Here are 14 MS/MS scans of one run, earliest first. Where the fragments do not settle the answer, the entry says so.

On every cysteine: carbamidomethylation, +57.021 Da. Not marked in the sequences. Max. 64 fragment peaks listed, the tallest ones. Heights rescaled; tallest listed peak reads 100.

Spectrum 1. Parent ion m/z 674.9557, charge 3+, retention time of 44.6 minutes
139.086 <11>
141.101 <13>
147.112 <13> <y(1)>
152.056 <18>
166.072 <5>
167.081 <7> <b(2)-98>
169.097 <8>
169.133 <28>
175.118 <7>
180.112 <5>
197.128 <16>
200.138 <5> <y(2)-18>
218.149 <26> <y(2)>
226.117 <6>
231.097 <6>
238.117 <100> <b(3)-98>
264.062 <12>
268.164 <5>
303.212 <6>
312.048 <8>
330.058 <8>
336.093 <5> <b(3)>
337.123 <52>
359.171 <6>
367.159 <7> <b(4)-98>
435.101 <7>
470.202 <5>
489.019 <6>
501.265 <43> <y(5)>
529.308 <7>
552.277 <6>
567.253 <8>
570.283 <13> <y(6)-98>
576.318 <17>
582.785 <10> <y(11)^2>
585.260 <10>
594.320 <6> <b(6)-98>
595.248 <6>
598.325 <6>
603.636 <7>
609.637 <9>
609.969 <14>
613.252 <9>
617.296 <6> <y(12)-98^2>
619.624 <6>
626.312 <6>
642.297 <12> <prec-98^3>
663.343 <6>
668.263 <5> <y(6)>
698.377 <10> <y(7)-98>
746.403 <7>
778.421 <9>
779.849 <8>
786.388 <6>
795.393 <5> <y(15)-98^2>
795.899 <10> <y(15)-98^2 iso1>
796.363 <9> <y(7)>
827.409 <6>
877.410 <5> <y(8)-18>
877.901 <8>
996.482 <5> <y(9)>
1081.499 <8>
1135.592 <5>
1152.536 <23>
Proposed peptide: S(+79.97)PAEVKS(+79.97)PATVKS(+79.97)PGEAK 95%
Source protein: Neurofilament heavy polypeptide (Nefh, P16884) | Species: Rattus norvegicus | Observed mass: 2021.845 Da

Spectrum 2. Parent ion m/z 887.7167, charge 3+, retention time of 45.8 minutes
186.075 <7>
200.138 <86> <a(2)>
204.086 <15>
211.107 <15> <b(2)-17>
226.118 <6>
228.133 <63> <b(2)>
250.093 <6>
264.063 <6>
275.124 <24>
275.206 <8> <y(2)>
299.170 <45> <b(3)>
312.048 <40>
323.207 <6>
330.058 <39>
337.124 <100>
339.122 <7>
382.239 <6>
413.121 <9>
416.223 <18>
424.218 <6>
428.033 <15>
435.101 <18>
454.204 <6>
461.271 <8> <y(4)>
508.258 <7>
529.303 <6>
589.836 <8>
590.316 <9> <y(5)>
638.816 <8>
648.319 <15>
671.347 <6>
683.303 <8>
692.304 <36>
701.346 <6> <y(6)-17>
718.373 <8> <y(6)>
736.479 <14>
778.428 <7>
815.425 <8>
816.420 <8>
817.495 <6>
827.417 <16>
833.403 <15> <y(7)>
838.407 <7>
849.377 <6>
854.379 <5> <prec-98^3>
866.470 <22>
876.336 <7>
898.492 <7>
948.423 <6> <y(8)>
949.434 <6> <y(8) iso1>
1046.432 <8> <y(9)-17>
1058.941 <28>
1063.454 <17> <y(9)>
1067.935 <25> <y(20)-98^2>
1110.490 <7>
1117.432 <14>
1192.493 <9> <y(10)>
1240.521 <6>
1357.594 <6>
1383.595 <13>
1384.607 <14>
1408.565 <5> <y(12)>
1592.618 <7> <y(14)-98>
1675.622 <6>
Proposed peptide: NLAKPGVTSTS(+79.97)DSEEDDDQEGEKK picked at isotope +2 45% / NLAKPGVTS(+79.97)TSDSEEDDDQEGEKK picked at isotope +2 20% / NLAKPGVT(+79.97)STSDSEEDDDQEGEKK picked at isotope +2 15% / NLAKPGVTST(+79.97)SDSEEDDDQEGEKK picked at isotope +2 10%
The site of the modification is ambiguous.
Source protein: PC4 and SFRS1-interacting protein (Psip1, Q812D1) | Species: Rattus norvegicus | Observed mass: 2660.128 Da (M+2 peak)

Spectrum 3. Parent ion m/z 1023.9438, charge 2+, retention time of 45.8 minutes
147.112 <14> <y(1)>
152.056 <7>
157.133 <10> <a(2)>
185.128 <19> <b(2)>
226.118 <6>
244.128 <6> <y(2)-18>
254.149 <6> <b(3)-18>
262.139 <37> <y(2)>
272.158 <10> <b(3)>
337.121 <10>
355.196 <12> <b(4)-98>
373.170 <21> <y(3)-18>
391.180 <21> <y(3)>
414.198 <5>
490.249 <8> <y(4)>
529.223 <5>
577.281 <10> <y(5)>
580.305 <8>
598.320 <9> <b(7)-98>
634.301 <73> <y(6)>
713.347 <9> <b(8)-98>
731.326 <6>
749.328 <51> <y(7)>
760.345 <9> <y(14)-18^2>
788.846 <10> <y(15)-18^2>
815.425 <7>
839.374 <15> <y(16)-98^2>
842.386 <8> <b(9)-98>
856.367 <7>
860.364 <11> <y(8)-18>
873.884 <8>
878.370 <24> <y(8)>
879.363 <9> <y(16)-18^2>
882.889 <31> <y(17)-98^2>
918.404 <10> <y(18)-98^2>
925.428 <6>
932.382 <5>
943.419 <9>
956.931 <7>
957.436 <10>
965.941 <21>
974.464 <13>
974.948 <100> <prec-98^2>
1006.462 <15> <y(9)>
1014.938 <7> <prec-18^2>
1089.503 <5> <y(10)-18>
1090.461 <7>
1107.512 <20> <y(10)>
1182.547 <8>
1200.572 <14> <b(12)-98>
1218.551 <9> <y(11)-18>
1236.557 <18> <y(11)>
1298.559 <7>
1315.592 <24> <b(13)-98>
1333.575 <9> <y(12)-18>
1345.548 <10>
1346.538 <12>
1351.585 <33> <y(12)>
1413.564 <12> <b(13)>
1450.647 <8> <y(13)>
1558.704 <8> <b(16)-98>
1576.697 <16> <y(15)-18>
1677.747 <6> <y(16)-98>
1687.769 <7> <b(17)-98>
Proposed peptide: LAST(+79.97)GSVDETKEN(+0.98)GSVEDK 90%
Source protein: BTB/POZ domain-containing protein 8 (Btbd8, D4A0X3) | Species: Rattus norvegicus | Observed mass: 2045.873 Da

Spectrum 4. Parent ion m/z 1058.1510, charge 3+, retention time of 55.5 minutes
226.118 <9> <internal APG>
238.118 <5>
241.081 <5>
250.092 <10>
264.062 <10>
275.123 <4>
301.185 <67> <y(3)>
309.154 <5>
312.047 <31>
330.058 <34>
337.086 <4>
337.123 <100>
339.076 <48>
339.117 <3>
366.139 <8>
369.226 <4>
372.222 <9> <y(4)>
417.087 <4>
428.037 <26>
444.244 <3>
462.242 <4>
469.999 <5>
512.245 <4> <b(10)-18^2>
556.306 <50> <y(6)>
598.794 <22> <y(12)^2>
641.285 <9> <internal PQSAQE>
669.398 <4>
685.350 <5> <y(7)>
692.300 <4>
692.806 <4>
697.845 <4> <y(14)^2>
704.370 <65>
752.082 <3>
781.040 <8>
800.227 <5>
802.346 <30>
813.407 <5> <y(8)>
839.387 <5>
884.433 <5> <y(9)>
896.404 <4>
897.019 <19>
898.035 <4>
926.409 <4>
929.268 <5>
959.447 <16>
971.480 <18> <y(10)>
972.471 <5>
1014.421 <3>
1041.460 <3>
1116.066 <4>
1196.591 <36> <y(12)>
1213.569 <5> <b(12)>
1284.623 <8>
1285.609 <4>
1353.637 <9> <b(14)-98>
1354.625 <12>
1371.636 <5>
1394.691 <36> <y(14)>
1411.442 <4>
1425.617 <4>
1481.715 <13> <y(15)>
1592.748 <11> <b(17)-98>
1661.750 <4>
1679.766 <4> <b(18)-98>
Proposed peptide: AKPAAQSEEETAAS(+79.97)PAASPTPQSAQEPSAPGK picked at isotope +1 85% / anything else 15%
Source protein: Eukaryotic translation initiation factor 3 subunit B (Eif3b, Q4G061) | Species: Rattus norvegicus | Observed mass: 3171.431 Da (M+1 peak)

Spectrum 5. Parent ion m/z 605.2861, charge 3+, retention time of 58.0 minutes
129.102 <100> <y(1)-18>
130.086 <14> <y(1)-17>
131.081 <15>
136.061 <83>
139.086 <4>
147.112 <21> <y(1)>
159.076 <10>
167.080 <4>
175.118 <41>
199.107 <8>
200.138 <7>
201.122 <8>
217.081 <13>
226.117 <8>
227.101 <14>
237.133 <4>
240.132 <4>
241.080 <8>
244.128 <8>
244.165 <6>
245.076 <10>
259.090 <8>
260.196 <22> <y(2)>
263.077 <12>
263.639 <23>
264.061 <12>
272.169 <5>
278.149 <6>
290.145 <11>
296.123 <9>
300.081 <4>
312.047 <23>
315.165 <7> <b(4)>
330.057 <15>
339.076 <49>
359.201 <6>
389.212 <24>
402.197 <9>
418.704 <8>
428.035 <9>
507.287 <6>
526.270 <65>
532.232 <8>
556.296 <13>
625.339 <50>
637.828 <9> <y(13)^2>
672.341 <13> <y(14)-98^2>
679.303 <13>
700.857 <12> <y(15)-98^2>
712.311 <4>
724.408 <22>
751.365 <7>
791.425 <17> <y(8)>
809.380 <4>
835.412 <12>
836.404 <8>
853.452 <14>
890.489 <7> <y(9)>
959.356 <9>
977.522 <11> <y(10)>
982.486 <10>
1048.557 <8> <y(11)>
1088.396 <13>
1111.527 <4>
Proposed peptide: GGVTGS(+79.97)PEASVSGSKGDLK picked at isotope +1 90%
Source protein: AHNAK nucleoprotein (Ahnak, A0ABK0LFP9) | Species: Rattus norvegicus | Observed mass: 1812.836 Da (M+1 peak)

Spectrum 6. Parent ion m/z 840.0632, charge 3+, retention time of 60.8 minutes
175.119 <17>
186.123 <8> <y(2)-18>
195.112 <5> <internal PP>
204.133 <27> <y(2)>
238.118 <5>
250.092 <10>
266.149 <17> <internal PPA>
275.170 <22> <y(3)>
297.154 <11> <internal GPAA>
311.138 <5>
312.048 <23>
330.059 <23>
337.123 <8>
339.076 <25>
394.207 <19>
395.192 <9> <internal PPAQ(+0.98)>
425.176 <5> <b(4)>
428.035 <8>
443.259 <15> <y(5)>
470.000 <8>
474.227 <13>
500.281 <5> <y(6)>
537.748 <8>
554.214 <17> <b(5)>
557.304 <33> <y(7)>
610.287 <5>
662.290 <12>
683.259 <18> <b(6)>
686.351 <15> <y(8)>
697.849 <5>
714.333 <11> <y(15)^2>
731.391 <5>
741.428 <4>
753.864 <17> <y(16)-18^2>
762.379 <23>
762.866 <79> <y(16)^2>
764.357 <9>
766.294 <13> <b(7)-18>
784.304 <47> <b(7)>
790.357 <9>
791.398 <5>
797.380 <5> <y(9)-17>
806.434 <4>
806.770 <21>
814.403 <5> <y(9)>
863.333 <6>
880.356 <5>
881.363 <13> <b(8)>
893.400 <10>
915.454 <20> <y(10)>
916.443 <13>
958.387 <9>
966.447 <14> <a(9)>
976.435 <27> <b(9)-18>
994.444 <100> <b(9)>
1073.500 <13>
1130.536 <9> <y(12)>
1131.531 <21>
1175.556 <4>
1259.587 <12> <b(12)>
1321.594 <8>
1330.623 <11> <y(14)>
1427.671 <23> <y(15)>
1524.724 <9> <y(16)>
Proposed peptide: TEGHEETPLPPAQ(+0.98)SQTQEGGPAAGK 60% / TEGHEETPLPPAQSQ(+0.98)TQEGGPAAGK 40%
The site of the modification is ambiguous.
Source protein: Microtubule-associated protein 6 (Map6, Q63560) | Species: Rattus norvegicus | Observed mass: 2517.168 Da

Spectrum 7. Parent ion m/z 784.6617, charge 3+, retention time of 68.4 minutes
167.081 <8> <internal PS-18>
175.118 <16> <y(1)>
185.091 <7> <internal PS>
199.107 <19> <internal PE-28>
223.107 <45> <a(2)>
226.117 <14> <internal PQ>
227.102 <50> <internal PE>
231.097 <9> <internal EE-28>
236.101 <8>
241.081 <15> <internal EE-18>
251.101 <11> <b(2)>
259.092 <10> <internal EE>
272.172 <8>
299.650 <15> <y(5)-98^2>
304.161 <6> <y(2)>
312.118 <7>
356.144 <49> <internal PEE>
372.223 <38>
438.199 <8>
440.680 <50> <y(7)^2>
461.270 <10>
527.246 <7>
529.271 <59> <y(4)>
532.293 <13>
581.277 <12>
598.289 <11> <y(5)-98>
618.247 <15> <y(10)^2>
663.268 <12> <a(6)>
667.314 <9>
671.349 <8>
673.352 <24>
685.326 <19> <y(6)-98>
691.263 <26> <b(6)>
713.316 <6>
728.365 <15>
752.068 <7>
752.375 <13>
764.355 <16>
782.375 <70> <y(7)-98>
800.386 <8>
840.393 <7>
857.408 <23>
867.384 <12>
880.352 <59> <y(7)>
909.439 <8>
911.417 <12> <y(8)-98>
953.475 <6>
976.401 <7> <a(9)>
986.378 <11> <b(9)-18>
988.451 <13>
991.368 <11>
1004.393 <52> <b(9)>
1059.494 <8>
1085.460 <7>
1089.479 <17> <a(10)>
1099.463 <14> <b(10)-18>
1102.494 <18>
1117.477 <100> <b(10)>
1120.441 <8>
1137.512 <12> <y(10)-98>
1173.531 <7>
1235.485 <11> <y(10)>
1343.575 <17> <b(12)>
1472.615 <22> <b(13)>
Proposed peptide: SYTSDHPSELPEEPSS(+79.97)PQER 98%
Source protein: Microtubule-associated protein 2 (Map2, P15146) | Species: Rattus norvegicus | Observed mass: 2350.963 Da | Peptide ends: one end was not made by the enzyme

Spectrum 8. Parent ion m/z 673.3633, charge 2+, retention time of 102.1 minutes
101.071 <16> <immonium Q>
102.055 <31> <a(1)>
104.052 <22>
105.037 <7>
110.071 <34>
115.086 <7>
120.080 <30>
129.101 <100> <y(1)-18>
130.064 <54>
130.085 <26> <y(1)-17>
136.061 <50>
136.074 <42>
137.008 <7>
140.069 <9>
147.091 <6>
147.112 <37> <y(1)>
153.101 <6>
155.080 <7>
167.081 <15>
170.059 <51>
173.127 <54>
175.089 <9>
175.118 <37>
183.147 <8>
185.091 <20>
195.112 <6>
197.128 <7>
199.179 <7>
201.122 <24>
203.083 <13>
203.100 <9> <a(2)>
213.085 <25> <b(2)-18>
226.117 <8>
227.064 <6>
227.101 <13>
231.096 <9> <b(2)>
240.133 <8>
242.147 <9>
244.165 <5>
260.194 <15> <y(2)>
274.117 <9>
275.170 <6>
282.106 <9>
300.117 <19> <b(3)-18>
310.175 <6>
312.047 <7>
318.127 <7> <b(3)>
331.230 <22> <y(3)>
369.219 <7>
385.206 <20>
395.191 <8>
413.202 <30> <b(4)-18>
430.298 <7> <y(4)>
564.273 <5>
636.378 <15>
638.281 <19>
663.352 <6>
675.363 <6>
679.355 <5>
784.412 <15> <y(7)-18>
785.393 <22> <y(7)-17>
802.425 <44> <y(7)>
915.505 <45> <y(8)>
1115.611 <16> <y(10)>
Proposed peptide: ETSLIQDEVALK 99%
Source protein: Microtubule-associated protein 2 (Map2, P15146) | Species: Rattus norvegicus | Observed mass: 1344.712 Da | Peptide ends: one end was not made by the enzyme

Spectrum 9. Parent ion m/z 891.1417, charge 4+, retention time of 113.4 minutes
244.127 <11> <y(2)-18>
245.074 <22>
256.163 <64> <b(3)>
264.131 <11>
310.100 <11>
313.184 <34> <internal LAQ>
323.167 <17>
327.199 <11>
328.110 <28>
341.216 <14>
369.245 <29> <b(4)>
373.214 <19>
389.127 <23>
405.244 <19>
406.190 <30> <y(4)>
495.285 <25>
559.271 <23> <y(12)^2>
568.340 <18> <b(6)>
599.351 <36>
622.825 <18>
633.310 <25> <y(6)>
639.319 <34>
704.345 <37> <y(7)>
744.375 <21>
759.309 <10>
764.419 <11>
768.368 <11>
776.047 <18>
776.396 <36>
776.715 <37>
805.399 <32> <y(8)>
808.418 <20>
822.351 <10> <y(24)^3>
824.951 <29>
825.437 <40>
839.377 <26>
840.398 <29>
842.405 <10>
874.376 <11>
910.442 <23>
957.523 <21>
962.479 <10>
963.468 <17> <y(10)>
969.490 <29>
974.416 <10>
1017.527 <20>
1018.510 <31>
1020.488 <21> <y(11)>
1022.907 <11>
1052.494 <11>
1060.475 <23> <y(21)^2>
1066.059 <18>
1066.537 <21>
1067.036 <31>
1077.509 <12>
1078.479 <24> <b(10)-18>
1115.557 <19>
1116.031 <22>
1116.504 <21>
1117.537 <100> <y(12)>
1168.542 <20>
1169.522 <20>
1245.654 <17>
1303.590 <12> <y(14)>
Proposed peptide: AALLAQY(+79.97)ADVTDEEDEADEKADPGASTANIGSDK picked at isotope +1 65% / AALLAQYADVT(+79.97)DEEDEADEKADPGASTANIGSDK picked at isotope +1 25%
The site of the modification is ambiguous.
Source protein: Coiled-coil domain-containing protein 43 (Ccdc43, Q5BK07) | Species: Rattus norvegicus | Observed mass: 3560.538 Da (M+1 peak)

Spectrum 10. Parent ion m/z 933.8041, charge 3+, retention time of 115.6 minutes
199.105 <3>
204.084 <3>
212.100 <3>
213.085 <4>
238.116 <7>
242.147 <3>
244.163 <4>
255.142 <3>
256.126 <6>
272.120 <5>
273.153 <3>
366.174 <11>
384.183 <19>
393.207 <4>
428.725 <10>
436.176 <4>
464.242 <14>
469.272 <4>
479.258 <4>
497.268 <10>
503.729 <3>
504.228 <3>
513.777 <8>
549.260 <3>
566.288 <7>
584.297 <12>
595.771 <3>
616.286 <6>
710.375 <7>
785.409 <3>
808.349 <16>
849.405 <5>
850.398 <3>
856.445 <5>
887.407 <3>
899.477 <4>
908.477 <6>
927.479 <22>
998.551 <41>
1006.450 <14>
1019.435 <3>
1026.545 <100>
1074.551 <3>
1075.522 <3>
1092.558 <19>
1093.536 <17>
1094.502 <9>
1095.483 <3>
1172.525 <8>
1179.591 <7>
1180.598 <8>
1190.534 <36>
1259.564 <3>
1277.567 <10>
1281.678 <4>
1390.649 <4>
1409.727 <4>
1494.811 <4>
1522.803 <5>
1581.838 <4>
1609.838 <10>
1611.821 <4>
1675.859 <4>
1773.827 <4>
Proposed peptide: no confident match
Observed mass: 2798.390 Da

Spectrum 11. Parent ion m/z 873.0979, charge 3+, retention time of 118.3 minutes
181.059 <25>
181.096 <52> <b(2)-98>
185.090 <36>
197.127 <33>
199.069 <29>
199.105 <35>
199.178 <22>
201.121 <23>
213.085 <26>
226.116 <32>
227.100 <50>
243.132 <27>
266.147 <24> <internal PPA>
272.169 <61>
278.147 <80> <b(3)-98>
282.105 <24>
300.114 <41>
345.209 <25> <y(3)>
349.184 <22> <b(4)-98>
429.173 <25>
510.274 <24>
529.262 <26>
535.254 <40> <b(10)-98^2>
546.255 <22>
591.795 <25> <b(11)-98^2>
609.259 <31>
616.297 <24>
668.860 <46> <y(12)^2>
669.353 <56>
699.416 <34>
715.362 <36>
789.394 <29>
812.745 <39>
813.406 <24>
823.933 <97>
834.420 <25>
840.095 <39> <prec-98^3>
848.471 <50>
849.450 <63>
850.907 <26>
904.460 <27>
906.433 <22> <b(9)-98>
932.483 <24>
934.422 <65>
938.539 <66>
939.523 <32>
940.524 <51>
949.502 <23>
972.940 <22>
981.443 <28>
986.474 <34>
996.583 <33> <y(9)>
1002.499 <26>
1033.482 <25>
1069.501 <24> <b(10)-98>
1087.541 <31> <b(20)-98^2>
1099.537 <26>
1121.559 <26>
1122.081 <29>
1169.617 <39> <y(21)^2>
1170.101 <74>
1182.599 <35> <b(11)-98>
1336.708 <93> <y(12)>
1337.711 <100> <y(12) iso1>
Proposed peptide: T(+79.97)PPASLYHGYLPENGVLRPEPTK picked at isotope +1 55% / TPPAS(+79.97)LYHGYLPENGVLRPEPTK picked at isotope +1 20% / anything else 25%
The site of the modification is ambiguous.
Observed mass: 2616.272 Da (M+1 peak)

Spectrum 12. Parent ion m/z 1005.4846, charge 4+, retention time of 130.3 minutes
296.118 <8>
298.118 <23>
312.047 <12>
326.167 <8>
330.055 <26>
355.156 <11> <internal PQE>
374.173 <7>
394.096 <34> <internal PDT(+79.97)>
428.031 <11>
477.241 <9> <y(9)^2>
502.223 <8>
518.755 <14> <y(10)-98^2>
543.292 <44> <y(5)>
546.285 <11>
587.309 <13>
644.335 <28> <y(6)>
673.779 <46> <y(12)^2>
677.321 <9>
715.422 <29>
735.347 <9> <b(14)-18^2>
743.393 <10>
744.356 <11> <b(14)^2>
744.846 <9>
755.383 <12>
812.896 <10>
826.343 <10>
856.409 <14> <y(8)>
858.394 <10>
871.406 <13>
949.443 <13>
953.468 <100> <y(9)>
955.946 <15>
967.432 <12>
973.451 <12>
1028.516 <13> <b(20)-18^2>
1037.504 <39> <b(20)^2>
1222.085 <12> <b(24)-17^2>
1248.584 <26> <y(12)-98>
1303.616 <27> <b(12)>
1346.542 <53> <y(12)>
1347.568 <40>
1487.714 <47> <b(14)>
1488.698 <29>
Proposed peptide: IPQEPRPSPEGDPSPPPPPTPMSALVPDT(+79.97)PPDTPPAMK picked at isotope +1 60% / anything else 40%
Observed mass: 4017.909 Da (M+1 peak)

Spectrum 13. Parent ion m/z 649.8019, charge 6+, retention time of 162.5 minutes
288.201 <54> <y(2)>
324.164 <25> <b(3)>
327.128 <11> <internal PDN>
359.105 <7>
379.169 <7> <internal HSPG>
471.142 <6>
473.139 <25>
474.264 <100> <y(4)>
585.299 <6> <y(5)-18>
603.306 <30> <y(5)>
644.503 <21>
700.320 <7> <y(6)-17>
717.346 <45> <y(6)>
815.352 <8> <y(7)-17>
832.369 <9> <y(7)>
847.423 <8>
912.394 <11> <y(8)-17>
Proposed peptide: VHSPGHPHAHLPEHSGHELGHGHQEFDPDNEGELR picked at isotope +1 55% / anything else 45%
Observed mass: 3892.768 Da (M+1 peak)

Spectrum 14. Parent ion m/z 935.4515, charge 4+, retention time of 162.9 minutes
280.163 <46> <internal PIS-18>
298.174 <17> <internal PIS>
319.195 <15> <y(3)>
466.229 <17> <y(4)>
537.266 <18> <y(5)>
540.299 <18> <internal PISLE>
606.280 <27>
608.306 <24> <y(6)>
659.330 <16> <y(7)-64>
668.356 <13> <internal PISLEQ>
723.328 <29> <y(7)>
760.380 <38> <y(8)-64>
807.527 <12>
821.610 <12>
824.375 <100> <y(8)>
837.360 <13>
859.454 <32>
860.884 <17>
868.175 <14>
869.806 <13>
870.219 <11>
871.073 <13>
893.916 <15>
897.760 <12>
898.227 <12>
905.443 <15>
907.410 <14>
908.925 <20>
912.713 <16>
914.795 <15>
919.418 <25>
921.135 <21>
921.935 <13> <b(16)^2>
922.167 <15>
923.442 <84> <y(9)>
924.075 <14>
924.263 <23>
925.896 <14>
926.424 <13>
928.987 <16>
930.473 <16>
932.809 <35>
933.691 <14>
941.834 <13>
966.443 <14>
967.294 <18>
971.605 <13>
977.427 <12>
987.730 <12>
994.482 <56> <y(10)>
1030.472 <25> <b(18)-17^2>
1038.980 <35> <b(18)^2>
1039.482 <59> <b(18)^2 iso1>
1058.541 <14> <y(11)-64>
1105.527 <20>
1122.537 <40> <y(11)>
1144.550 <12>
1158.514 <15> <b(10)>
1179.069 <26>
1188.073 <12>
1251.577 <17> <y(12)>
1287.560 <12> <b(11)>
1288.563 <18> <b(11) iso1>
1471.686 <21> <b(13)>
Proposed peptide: EDQKGEEQTIEALKQDSFPISLEQAVTDAAM(+15.99)ATK picked at isotope +1 75% / anything else 25%
Observed mass: 3737.777 Da (M+1 peak)

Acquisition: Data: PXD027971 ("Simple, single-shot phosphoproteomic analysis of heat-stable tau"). Organisms in this study: Macaca mulatta and Rattus norvegicus. The peptides result from digestion with trypsin. MS used: Q Exactive.